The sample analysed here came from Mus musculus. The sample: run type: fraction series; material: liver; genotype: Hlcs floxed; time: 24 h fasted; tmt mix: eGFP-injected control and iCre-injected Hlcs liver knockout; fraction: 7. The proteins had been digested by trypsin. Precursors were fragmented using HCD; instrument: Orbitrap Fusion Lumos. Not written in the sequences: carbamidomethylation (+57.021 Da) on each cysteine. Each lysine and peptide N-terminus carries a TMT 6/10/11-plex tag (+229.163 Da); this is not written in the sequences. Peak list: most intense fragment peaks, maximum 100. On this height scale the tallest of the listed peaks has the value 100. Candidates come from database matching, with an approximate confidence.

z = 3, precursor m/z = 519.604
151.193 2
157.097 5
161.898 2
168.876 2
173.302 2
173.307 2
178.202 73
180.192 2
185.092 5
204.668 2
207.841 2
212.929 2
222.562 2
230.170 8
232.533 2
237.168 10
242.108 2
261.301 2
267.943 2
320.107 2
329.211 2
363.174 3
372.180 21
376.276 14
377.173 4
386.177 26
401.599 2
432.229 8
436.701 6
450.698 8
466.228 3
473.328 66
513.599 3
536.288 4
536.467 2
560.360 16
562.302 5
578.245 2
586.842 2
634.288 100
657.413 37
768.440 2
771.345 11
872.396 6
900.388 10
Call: SDSDHEPSPK - 99%
PTMs: only the fixed ones
Molecular formula: C60[13C]8H107N15[15N]2O24
Theoretical neutral mass: 1555.7884 Da
Bond coverage: 7 of 9
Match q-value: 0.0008
Protein's organism: Mus musculus
Precursor neutral mass: 1555.790 Da
Residues whose order the peaks leave open: S1-D2, S3-D4
Marked peaks: [(157.097, "int(PS-CO)"), (185.092, "int(PS)"), (230.170, "tag ion"), (237.168, "y2++"), (329.211, "y4++"), (376.276, "y1"), (377.173, "b5-H2O++"), (386.177, "b5++"), (432.229, "b2"), (450.698, "b6++"), (473.328, "y2"), (513.599, "parent-H2O+++"), (560.360, "y3"), (634.288, "b4"), (657.413, "y4"), (768.440, "y5-H2O"), (771.345, "b5"), (872.396, "a6"), (900.388, "b6")]